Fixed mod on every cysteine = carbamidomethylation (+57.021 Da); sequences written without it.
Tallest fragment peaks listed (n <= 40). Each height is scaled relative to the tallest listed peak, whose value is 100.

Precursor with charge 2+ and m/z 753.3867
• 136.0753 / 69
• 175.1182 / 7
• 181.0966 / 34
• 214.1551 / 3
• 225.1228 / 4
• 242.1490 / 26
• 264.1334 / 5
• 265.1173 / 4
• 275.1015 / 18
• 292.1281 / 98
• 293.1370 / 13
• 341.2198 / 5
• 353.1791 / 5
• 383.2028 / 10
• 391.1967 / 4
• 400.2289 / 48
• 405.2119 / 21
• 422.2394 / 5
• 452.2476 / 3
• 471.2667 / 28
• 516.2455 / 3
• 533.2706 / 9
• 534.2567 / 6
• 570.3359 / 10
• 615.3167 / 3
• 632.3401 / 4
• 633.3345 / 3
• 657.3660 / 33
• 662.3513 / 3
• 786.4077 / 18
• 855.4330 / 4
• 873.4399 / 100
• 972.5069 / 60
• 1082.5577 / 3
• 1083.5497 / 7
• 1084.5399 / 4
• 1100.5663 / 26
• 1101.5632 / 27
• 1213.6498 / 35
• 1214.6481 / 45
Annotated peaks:
175.1182 → y1 +R
400.2289 → y4 +PGA
471.2667 → y5 +A
570.3359 → y6 +V
657.3660 → y7 +S
786.4077 → y8 +E
873.4399 → y9 +S
972.5069 → y10 +V
1100.5663 → y11 +Q
1213.6498 → y12 +L
292.1281 → b2 +YQ
405.2119 → b3 +L
533.2706 → b4 +Q
632.3401 → b5 +V
383.2028 → y4-NH3
855.4330 → y9-H2O
1082.5577 → y11-H2O
1083.5497 → y11-NH3
662.3513 → y13-H2O++
275.1015 → b2-NH3
516.2455 → b4-NH3
615.3167 → b5-NH3
264.1334 → a2
214.1551 → QL-CO internal
242.1490 → QL internal
341.2198 → LQV internal
136.0753 → immonium Y
1101.5632 → y11 isotope
1214.6481 → y12 isotope
Leading candidate: YQLQVSESVAPGAR via the M+1 peak (confidence 90%)
Mods: none | Elemental formula: C65H105N19O22 | From protein: Protocadherin alpha-C2 (PCDHAC2, Q9Y5I4)

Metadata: Organism: Homo sapiens. The technique used to fragment the peptides was HCD.